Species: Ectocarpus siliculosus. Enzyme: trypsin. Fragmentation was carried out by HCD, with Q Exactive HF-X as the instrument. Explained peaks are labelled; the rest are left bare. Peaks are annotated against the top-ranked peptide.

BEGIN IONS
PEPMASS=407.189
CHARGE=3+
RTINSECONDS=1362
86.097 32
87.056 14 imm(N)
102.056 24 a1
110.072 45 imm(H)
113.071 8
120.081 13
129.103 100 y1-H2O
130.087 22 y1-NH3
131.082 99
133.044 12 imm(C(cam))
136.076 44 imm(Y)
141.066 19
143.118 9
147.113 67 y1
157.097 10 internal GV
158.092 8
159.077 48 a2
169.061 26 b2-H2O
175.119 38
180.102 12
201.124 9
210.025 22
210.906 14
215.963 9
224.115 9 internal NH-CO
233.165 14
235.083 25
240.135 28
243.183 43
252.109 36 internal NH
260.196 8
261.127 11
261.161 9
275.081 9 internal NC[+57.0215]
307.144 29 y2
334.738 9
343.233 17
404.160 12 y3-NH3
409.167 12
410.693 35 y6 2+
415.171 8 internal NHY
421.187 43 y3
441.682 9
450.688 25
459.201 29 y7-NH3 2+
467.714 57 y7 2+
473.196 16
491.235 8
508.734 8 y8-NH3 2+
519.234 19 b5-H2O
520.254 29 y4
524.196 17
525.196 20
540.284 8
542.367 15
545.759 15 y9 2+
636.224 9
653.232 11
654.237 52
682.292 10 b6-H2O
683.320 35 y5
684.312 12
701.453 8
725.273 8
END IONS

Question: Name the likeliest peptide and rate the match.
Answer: EGVNHYVNC[+57.0215]K - firm